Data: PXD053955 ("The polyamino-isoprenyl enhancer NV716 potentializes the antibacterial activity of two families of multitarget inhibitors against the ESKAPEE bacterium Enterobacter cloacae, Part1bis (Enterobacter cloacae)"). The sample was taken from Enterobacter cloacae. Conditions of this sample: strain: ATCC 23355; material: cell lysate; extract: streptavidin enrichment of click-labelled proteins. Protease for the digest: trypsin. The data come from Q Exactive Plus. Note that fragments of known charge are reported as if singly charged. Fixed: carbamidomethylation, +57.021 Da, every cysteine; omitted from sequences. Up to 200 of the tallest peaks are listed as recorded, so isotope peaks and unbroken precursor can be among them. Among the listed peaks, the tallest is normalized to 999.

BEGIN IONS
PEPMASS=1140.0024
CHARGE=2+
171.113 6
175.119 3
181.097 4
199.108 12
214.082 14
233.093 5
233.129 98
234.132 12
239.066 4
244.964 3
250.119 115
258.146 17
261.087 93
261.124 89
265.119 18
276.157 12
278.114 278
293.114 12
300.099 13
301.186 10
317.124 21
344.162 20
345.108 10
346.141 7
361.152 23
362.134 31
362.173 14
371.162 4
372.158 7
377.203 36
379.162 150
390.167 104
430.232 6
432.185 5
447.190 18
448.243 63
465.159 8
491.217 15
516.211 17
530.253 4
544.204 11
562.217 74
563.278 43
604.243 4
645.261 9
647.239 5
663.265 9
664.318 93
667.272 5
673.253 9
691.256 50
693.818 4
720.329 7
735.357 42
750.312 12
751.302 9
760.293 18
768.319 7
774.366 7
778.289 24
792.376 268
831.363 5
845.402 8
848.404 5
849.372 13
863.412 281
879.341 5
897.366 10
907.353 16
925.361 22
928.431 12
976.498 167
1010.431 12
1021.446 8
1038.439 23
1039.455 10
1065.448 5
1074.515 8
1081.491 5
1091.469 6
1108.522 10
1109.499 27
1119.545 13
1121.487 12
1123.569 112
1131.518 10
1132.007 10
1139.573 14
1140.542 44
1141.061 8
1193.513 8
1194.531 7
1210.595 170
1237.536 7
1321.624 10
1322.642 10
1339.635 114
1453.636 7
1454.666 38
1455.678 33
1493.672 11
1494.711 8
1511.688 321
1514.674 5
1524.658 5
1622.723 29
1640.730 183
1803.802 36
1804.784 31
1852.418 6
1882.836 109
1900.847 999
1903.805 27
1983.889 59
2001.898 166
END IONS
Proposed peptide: NYTPYEGDESFLAGATDATT(+27.99)K 90%
Mods: formylation on T20
Formula: C99H143N23O39
Calculated mass: 2277.9914 Da
Precursor mass error: -0.5 ppm
Cleavages seen: 17 of 20
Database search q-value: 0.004
Stretches of unproven order: N1-Y2, T16-D17, T20-K21
What each peak is: 171.11: internal TP-CO, 181.10: internal TP-H2O, 199.11: internal TP, 233.13: internal PY-CO, 234.13: internal PY-CO 13C, 250.12: a2, 258.15: y2-H2O, 261.09: b2-NH3, 261.12: internal PY, 265.12: internal YT, 276.16: y2, 278.11: b2, 293.11: internal YE, 344.16: internal YTP-H2O, 361.15: b3-H2O, 362.13: b3-NH3, 362.17: internal YTP, 372.16: internal PYE-H2O, 377.20: y3, 379.16: b3, 390.17: internal PYE, 430.23: y4-H2O, 447.19: internal PYEG, 448.24: y4, 491.22: internal TPYE, 562.22: internal PYEGD, 664.32: y6, 691.26: internal PYEGDE, 735.36: y7, 750.31: b6-H2O, 751.30: b6-NH3, 768.32: b6, 774.37: y8-H2O, 792.38: y8, 845.40: y9-H2O, 863.41: y9, 976.50: y10, 1123.57: y11, 1210.60: y12, 1321.62: y13-H2O, 1339.64: y13, 1454.67: y14, 1455.68: y14 13C, 1493.67: y15-H2O, 1511.69: y15, 1622.72: y16-H2O, 1640.73: y16, 1803.80: y17, 1882.84: y18-H2O, 1900.85: y18, 1983.89: y19-H2O, 2001.90: y19